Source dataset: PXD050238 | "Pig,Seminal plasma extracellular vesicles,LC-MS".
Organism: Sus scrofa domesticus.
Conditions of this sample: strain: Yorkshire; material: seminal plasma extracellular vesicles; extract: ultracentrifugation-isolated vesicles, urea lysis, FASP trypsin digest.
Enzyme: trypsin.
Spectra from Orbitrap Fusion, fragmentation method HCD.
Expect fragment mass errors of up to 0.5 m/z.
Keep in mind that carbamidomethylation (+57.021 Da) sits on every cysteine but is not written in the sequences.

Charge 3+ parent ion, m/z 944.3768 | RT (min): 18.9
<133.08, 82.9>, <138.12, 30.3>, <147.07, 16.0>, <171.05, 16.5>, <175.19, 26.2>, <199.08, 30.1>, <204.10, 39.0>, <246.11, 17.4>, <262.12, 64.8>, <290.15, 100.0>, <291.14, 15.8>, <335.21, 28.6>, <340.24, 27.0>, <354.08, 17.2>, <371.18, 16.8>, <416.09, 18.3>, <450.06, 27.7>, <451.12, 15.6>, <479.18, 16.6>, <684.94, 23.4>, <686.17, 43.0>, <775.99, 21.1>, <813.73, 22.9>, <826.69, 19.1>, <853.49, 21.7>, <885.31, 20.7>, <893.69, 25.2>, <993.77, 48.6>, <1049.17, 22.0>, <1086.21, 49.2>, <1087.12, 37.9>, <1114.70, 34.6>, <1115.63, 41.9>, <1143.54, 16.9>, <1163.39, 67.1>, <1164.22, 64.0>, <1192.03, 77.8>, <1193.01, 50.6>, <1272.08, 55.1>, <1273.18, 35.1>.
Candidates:
* CECGPGGQVTCQEGAACRPYEECR - 0.99
Mass error: +3.5 ppm | Matched intensity: 47% | Bond coverage: 12 of 23 | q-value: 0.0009
Marked peaks:
a1	133.08
y1	175.19
a2	262.12
b2	290.15
y2	335.21
b3	450.06
a4	479.18
y11++	684.94
y20+++	775.99
y13++	813.73
y6	853.49
y14++	893.69
y16++	993.77
y18++	1086.21
y19++	1114.70
y20++	1163.39